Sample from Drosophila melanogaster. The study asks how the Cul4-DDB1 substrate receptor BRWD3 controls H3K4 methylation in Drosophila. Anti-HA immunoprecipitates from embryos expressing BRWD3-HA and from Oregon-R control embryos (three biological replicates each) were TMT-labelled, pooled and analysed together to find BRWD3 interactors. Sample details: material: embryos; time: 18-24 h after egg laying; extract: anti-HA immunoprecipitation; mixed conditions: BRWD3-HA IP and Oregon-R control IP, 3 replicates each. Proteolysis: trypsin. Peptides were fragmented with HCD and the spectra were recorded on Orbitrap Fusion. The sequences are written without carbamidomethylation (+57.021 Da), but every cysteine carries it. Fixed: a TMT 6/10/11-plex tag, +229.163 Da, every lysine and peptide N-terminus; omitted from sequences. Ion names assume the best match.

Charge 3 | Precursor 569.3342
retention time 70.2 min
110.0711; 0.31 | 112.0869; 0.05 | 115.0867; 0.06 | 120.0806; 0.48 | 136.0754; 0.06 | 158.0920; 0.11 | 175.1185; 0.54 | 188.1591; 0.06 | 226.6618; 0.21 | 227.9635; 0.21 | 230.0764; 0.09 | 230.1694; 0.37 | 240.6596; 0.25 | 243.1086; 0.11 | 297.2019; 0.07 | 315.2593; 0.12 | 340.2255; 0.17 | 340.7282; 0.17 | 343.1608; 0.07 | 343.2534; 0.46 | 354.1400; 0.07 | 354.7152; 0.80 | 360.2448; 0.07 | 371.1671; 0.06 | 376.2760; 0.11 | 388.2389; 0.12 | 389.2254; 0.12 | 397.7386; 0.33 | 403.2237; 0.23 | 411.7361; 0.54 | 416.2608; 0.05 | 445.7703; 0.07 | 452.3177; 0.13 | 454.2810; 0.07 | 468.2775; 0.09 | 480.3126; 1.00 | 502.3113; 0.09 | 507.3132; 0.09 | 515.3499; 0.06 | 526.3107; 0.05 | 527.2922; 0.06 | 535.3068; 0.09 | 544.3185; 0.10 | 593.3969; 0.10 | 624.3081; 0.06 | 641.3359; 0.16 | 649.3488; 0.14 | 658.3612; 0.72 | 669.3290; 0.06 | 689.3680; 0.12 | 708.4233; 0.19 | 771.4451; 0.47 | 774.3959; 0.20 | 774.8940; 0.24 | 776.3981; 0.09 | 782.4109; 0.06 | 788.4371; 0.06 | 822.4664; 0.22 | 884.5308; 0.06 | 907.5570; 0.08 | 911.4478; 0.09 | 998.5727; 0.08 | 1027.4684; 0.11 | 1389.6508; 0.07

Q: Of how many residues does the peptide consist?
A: 12 amino acid residues.

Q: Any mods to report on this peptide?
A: Nope.

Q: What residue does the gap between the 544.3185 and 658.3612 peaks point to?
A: That is a gap of 114.0427, so it matches asparagine (N) (residue mass 114.0429).

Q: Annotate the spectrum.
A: 110.0711: imm. H, 112.0869: imm. R-NH3, 158.0920: y1-NH3, 175.1185: y1, 230.0764: internal-DN, 230.1694: intact tag, 240.6596: b2++, 243.1086: internal-NQ, 297.2019: b3++, 315.2593: a1, 343.1608: internal-IDN, 343.2534: b1, 354.7152: b4++, 371.1671: internal-NQQ, 403.2237: b5-NH3++, 411.7361: b5++, 416.2608: y3, 452.3177: a2, 468.2775: b6++, 480.3126: b2, 526.3107: y4-H2O, 527.2922: y4-NH3, 544.3185: y4, 593.3969: b3, 641.3359: y5-NH3, 658.3612: y5, 708.4233: b4, 771.4451: y6, 822.4664: b5, 884.5308: y7, 998.5727: y8

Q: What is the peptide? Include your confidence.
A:
1. LHIDNLINQQLR (prob. 99%)

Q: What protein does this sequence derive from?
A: Tiggrin (Tig, Q9VMD9), residues 1601 to 1612.